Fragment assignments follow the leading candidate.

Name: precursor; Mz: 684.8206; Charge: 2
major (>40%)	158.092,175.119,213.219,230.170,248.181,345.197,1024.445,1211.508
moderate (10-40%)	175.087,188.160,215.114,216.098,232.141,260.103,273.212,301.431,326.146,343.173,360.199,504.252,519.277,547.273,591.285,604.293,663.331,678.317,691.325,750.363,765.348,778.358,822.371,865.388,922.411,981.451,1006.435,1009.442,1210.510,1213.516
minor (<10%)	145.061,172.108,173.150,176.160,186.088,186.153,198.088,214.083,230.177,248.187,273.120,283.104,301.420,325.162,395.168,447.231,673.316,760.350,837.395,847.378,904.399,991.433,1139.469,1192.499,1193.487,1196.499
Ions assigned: 145.061: int GS | 158.092: y1-NH3 | 175.119: y1 | 186.088: int QG | 198.088: int SQ-H2O | 215.114: y2-NH3 | 216.098: int SQ | 230.170: intact tag | 232.141: y2 | 260.103: int W[Oxidation]G | 273.120: int GSQ | 343.173: y3-NH3 | 345.197: b1 | 360.199: y3 | 447.231: y4 | 504.252: y5 | 519.277: a2 | 547.273: b2 | 591.285: y6 | 604.293: b3 | 663.331: a4 | 673.316: b4-H2O | 678.317: y7 | 691.325: b4 | 750.363: a5 | 760.350: b5-H2O | 765.348: y8 | 778.358: b5 | 822.371: y9 | 837.395: a6 | 847.378: b6-H2O | 865.388: b6 | 904.399: b7-H2O | 922.411: b7 | 981.451: a8 | 991.433: b8-H2O | 1006.435: y10-H2O | 1009.442: b8 | 1024.445: y10
Peptide call: [TMT6plex]-DW[Oxidation]GSSSGSQGR (good, 90%)
Elemental formula: C52[13C]4H86N17[15N]O22 | Backbone bonds with an ion: 10 of 10 | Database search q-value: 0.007 | From protein: Disks large homolog 4 (Dlg4, Q62108) | Species: Mus musculus | Order not shown by the fragments: none

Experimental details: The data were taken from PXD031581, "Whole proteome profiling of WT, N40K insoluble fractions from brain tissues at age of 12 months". The sample is from Mus musculus. Recorded for this sample: run type: fraction series; material: hippocampus; time: 12 months of age; extract: RIPA-insoluble fraction (8 M urea, 2% SDS); tmt mix: wild type and N40K transgenic; fraction: 36. Proteolysis was carried out with trypsin. Instrument: Q Exactive HF, HCD.